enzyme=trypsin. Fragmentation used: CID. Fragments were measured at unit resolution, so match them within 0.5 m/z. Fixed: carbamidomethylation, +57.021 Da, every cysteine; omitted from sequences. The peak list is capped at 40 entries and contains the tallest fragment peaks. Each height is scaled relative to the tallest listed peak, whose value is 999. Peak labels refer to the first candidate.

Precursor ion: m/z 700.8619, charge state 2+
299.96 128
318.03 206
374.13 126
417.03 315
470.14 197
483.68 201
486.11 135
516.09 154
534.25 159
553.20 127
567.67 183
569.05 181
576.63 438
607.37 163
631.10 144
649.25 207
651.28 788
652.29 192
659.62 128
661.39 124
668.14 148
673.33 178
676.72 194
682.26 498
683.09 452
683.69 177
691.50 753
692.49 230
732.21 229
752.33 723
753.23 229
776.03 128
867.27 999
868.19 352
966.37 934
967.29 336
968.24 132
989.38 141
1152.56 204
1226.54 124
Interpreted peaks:
651.28	y5
752.33	y6
867.27	y7
966.37	y8
483.68	y8^2+
1152.56	y10
576.63	y10^2+
534.25	b5
649.25	b6
1226.54	b11
318.03	b3-18
732.21	b7-18
691.50	precursor-18^2+
652.29	y5 M+1
753.23	y6 M+1
868.19	y7 M+1
967.29	y8 M+1
Potential peptides:
1) FTSVVDTPEHLR (0.99)
Mods: none | Elemental formula: C62H97N17O20 | Theoretical neutral mass: 1399.7096 Da | Bonds covered: 6 of 11 | Neutral mass: 1399.709 Da | Order not fixed by the main ion series: F1-T2, S3-V4, P8-L11